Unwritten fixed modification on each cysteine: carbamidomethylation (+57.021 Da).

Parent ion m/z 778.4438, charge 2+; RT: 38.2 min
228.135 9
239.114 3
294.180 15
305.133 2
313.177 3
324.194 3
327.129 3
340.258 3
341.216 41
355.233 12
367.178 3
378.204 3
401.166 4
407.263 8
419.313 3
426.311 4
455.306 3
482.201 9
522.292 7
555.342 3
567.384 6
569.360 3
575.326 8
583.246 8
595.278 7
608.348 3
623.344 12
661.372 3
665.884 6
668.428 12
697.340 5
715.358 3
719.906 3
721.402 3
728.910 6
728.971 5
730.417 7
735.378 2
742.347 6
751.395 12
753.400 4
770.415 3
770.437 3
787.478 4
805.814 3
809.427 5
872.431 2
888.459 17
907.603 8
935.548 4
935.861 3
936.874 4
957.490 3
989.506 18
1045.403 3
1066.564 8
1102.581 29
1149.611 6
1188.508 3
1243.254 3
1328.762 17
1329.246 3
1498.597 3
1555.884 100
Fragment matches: y2 at 294.180; y3 at 407.263; y4 at 522.292; y5 at 623.344; y6 at 751.395; y7 at 888.459; y8 at 989.506; y9 at 1102.581; y10(2+) at 608.348; y11 at 1328.762; y12(2+) at 728.910; b2 at 228.135; b3 at 341.216; b5 at 567.384; b6 at 668.428; b10 at 1149.611; b10(2+) at 575.326; y12-18(2+) at 719.906; b3-17 at 324.194; b7-18 at 787.478; parent at 1555.884; internal-TH at 239.114; internal-LLL at 340.258; internal-QLL at 355.233; internal-HQTD at 482.201
Ranking:
#1 VQLLLTHQTDLFK | 0.99
PTMs: none; Molecular formula: C72H118N18O20; Bonds covered: 11 of 12; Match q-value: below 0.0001; Protein: GNAT-family holdfast biogenesis protein HfsK (hfsK, A0A0H3CE47); Species: Caulobacter vibrioides; Residues whose order the peaks leave open: F12-K13

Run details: The sample is from Caulobacter vibrioides NA1000. The sample was digested using trypsin. The peptides were measured on timsTOF Pro.